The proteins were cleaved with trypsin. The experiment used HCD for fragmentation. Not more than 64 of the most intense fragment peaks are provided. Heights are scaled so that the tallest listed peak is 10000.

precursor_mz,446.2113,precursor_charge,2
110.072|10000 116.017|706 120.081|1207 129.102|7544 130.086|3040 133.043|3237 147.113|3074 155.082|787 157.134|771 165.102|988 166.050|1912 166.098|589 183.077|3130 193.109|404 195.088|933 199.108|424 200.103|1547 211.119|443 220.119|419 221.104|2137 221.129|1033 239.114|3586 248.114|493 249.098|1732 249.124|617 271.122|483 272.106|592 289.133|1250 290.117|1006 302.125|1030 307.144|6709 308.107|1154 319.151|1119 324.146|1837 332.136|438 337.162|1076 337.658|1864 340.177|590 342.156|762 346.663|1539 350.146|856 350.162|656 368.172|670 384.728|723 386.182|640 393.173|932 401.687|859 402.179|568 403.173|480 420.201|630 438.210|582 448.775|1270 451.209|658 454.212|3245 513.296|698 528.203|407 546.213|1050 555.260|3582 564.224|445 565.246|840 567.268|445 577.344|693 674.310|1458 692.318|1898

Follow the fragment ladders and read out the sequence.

The uncharged mass of the precursor at m/z 446.2113 (2+) is 890.408 Da.

From a start of water plus a proton (19.018), the y ions read from the C-terminal end:
y1 147.113: +128.095 = K
y2 307.144: +160.031 = C(+57.02)
y3 454.212: +147.068 = F
y4 555.260: +101.048 = T
y5 692.318: +137.058 = H
The whole peptide (MH+) lies 199.10 above the last y ion, matching a gap consistent with A + Q

Start at 1.007 (a proton) and follow the b series from the N-terminus:
b2 200.103: +199.096 = a gap consistent with A + Q
b3 337.162: +137.059 = H
b4 438.210: +101.048 = T
MH+ less water exceeds the last b ion by 435.19, corresponding to an open gap

Together the steps give <199.096>HTFC(+57.02)K, with each open stretch written as its mass.

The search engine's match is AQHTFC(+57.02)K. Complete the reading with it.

AQ accounts for the 199.096 gap (calc. 199.096).
Calculated mass 890.407 Da; observed 890.408 Da.

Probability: 0.99
Peak labels:
| m/z | ion |
|---|---|
| 147.113 | y1 +K |
| 307.144 | y2 +C(+57.02) |
| 454.212 | y3 +F |
| 555.260 | y4 +T |
| 692.318 | y5 +H |
| 346.663 | y5 2+ |
| 200.103 | b2 +AQ |
| 337.162 | b3 +H |
| 438.210 | b4 +T |
| 129.102 | y1-H2O |
| 130.086 | y1-NH3 |
| 289.133 | y2-H2O |
| 290.117 | y2-NH3 |
| 674.310 | y5-H2O |
| 337.658 | y5-H2O 2+ |
| 401.687 | y6-H2O 2+ |
| 402.179 | y6-NH3 2+ |
| 183.077 | b2-NH3 |
| 319.151 | b3-H2O |
| 420.201 | b4-H2O |
| 567.268 | b5-H2O |
| 211.119 | internal HT-CO |
| 221.104 | internal HT-H2O |
| 221.129 | internal TF-CO |
| 239.114 | internal HT |
| 249.124 | internal TF |
| 308.107 | internal FC(+57.02) |
| 368.172 | internal HTF-H2O |
| 386.182 | internal HTF |
| 546.213 | internal HTFC(+57.02) |
| 110.072 | imm. H |
| 120.081 | imm. F |
| 133.043 | imm. C(cam) |